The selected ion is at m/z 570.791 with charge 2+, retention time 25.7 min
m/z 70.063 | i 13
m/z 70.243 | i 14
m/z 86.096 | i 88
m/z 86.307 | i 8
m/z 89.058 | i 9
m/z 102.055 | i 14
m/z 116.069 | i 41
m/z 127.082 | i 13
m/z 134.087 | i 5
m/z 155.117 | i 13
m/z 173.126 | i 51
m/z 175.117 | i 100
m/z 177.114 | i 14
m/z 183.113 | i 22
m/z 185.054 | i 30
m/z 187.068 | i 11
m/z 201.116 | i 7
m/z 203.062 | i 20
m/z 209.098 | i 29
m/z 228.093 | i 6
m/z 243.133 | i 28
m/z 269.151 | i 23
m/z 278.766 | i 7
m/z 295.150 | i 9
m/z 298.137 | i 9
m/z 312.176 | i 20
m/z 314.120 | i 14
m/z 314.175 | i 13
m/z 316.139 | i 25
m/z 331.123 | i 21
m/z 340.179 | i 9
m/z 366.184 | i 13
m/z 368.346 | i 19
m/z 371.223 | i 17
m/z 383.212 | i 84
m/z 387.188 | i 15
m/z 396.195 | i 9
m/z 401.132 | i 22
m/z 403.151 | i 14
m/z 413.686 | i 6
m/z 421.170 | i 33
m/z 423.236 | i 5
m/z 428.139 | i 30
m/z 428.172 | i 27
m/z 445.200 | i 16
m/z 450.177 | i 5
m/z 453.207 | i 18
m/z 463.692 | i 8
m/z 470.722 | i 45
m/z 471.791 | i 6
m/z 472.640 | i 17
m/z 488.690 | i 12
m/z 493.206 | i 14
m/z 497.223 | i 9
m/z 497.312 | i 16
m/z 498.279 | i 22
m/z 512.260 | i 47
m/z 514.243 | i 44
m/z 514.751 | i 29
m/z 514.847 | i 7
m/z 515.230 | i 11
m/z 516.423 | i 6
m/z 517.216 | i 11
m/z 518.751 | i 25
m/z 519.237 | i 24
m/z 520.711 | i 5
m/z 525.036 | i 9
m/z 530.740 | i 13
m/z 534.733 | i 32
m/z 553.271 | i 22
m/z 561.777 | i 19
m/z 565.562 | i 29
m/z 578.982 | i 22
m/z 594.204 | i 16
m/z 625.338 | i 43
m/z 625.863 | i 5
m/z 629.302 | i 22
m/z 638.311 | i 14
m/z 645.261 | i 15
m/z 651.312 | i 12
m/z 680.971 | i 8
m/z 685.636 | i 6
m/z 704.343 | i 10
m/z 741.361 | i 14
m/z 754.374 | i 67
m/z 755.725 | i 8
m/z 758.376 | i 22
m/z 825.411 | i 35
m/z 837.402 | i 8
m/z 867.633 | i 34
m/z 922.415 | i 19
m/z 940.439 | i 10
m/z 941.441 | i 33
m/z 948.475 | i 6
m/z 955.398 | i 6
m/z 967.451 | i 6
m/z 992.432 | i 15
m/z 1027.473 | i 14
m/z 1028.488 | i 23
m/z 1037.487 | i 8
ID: LSDAELEAHR [good]
Intensity explained: 40% | Cleavages seen: 9 of 9 | Taxon: Haloferax mediterranei | Order taken from the database: none
Interpreted peaks:
ion	m/z
Imm-L/I	86.10
Imm-E	102.06
a2+	173.13
y1+	175.12
b2-H2O+	183.11
y2-NH3+	295.15
b3-H2O+	298.14
y2+	312.18
y3-NH3+	366.18
y3+	383.21
b4+	387.19
y8++	470.72
y4+	512.26
y9++	514.24
prec-H2O++	561.78
y5+	625.34
b6+	629.30
y6+	754.37
y7+	825.41
y8-H2O+	922.42
y8+	940.44
y9+	1027.47

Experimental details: Organism(s): Haloferax mediterranei ATCC 33500. The sample: strain: R-4 (ATCC 33500); material: membrane fraction (detergent micelles); genotype: wild type; treatment: anaerobic with 50 mM nitrate (denitrifying); time: 6 days anaerobic incubation; medium: 20% salt water with 0.5% yeast extract; extract: Triton X-100 solubilised membrane proteins; method: reversed-phase peptide LC, positive ESI QTOF, Auto MS/MS. The protease here was trypsin. Frag. method: CID.